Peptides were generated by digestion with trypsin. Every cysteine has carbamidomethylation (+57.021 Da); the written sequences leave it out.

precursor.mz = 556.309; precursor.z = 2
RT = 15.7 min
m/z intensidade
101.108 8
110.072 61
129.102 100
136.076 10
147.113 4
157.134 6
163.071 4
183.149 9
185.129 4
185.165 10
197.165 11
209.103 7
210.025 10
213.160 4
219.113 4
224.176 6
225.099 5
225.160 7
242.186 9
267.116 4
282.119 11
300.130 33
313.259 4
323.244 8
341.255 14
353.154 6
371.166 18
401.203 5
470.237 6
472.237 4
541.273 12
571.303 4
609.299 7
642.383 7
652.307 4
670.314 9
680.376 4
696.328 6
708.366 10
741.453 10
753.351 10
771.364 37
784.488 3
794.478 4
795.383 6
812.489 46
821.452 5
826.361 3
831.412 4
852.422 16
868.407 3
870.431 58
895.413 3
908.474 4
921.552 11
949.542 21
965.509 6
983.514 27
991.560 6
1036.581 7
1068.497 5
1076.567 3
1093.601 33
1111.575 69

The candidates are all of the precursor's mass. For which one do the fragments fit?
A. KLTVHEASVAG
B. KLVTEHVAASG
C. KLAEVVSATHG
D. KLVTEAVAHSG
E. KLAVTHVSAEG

KLVTEAVAHSG, option D.

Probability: 99%
Peak assignments: 101.11 a1 | 110.07 immonium H | 163.07 y2 | 185.17 internal LV-CO | 209.10 internal AH | 213.16 internal LV | 224.18 b2-H2O | 225.10 internal HS | 225.16 b2-NH3 | 242.19 b2 | 282.12 y3-H2O | 300.13 y3 | 313.26 a3 | 323.24 b3-H2O | 341.26 b3 | 353.15 y4-H2O | 371.17 y4 | 401.20 internal VTEA | 470.24 y5 | 541.27 y6 | 642.38 b6 | 652.31 y7-H2O | 670.31 y7 | 741.45 b7 | 753.35 y8-H2O | 771.36 y8 | 784.49 a8 | 794.48 b8-H2O | 812.49 b8 | 852.42 y9-H2O | 870.43 y9 | 921.55 a9 | 949.54 b9 | 965.51 y10-H2O | 983.51 y10 | 1036.58 b10